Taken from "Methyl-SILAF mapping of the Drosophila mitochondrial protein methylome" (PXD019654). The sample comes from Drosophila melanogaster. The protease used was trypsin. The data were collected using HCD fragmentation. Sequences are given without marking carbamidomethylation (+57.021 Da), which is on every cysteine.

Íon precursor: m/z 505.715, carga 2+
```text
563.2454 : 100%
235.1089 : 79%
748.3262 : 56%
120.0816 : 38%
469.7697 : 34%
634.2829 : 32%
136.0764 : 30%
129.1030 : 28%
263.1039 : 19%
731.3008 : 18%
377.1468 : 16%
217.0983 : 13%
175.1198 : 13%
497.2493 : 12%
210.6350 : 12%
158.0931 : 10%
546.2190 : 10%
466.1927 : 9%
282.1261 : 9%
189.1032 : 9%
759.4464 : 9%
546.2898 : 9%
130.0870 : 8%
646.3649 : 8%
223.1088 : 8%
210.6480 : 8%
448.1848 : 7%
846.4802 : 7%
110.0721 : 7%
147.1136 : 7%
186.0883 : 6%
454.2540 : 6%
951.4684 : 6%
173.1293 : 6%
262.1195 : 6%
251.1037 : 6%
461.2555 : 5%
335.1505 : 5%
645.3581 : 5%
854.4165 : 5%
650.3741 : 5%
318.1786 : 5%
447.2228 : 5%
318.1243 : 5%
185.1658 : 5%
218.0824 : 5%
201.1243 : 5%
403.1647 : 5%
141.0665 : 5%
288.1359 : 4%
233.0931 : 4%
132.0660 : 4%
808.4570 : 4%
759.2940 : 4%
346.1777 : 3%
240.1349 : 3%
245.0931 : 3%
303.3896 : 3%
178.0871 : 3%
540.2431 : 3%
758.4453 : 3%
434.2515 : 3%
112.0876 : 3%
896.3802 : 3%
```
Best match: N[Deamidated]FNAPMCR (confidence 0.95)
Modifications: deamidation on N1; Elemental formula: C41H63N13O13S2; Theoretical neutral mass: 1009.4110 Da; Share of listed intensity explained: 57%; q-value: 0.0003; Order not shown by the fragments: N1-F2
Peak assignments: {"immonium R-NH3": 112.0876, "immonium F": 120.0816, "y1-NH3": 158.0931, "y1": 175.1198, "NA internal": 186.0883, "a2": 235.1089, "b2-H2O": 245.0931, "FN internal": 262.1195, "b2": 263.1039, "y4²⁺": 282.1261, "y2-NH3": 318.1243, "y2": 335.1505, "b3": 377.1468, "b4": 448.1848, "y3": 466.1927, "y4-NH3": 546.2190, "y4": 563.2454, "y5": 634.2829, "y6-NH3": 731.3008, "y6": 748.3262}